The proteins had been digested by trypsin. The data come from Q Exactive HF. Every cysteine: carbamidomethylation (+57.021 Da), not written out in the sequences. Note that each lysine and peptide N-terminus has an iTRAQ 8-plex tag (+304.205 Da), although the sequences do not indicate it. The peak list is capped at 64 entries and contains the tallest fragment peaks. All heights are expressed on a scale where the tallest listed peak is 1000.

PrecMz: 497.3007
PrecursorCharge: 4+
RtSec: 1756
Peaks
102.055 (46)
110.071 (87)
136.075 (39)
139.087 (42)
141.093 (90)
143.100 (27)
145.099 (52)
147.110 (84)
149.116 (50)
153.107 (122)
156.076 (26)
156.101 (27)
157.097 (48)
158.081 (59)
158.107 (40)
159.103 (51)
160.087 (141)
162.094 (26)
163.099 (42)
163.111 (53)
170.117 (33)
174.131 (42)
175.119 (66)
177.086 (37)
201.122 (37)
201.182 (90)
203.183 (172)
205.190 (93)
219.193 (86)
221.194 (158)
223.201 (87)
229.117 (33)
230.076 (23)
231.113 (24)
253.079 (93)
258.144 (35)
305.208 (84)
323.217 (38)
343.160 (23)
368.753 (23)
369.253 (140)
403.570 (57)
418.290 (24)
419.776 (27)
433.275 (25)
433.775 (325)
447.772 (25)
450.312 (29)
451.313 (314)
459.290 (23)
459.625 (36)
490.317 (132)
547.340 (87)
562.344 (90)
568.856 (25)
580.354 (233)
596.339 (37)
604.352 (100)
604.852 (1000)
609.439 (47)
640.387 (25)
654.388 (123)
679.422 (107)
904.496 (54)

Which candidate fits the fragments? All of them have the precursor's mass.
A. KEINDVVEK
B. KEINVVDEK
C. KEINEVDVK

The answer is A.

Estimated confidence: good
Peaks accounted for:
102.055,immonium E
201.122,int VE-CO
229.117,int VE
230.076,int ND
305.208,cleaved tag
343.160,int IND
369.253,b1 2+
433.775,b2 2+
451.313,y1
490.317,b3 2+
547.340,b4 2+
562.344,y2-H2O
580.354,y2
596.339,b5-NH3 2+
604.852,b5 2+
654.388,b6 2+
679.422,y3